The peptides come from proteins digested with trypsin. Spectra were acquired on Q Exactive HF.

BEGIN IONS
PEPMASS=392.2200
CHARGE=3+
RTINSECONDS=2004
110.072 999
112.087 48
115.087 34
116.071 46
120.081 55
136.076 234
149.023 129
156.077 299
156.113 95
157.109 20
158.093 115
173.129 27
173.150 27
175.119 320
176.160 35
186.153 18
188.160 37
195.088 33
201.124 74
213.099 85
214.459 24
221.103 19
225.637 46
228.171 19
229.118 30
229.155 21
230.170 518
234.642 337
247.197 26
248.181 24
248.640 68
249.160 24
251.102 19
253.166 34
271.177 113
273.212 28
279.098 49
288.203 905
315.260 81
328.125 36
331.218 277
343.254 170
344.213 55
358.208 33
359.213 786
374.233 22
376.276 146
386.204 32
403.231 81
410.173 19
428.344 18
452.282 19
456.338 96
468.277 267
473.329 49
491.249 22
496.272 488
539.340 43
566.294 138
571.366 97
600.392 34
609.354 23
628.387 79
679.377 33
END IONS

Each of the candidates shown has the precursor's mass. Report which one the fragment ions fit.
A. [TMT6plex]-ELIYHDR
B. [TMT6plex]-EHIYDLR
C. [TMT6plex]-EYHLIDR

Option: B; peptide: [TMT6plex]-EHIYDLR.

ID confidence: 0.99
Assignments: 110.072 (imm H), 112.087 (imm R-NH3), 136.076 (imm Y), 157.109 (y1-H2O), 158.093 (y1-NH3), 175.119 (y1), 201.124 (internal-DL-CO), 229.118 (internal-DL), 230.170 (cleaved tag), 248.640 (b2(2+)), 251.102 (internal-YD-CO), 271.177 (y2-NH3), 279.098 (internal-YD), 288.203 (y2), 331.218 (a1), 359.213 (b1), 386.204 (y3-NH3), 403.231 (y3), 468.277 (a2), 496.272 (b2), 566.294 (y4), 609.354 (b3), 679.377 (y5)